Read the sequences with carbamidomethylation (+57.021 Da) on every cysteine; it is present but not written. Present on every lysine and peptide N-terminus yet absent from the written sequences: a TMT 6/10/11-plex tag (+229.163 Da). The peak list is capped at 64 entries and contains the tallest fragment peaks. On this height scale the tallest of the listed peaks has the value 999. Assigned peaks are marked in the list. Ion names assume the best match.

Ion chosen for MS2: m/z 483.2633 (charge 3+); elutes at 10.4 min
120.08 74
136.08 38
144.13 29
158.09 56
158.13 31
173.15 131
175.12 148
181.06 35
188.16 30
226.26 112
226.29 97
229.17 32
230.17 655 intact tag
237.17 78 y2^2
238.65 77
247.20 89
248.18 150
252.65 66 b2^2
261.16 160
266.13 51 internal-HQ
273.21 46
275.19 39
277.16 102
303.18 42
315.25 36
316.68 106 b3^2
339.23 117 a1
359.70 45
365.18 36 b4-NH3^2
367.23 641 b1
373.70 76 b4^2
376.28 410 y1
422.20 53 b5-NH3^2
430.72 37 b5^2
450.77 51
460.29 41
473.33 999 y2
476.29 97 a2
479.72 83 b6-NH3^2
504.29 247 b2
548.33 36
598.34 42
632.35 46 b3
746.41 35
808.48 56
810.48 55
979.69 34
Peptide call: HHQNNDPK
P(correct): 99%
Mods: only the fixed ones
Molecular formula: C56[13C]8H100N18[15N]2O18
Mass error: -3.6 ppm
Matched intensity: 66%
Bond coverage: 7 of 7
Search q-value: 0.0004
Protein match: Isoform 3 of Nectin-3 (NECTIN3, Q9NQS3-3)
Protein positions: 469-476
Species: Homo sapiens
Precursor neutral mass: 1446.768 Da
Residues the ladder does not order: none

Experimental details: Source species: Homo sapiens. Sample details: strain: SaOS-2; material: osteosarcoma cells; tmt mix: MST4 overexpression and empty vector control, three replicates each. Protease: trypsin. Spectra from Orbitrap Fusion, fragmentation method HCD.